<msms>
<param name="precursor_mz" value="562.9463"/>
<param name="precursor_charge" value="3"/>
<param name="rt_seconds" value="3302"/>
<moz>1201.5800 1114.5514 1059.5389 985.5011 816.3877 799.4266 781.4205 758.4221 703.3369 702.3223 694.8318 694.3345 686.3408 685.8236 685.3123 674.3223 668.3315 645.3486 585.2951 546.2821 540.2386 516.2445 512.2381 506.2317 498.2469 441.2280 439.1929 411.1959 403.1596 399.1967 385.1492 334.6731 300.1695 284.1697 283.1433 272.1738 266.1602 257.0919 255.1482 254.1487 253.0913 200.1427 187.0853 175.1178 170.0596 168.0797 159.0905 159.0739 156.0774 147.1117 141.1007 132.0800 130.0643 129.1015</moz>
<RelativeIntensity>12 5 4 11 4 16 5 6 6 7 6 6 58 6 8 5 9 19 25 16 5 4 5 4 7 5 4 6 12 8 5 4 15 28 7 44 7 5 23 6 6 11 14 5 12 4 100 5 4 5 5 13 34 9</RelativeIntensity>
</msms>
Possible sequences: not identified
Neutral mass: 1685.817 Da

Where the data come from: Peptides were produced with trypsin as the protease. These are HCD spectra acquired on Orbitrap Exploris 480.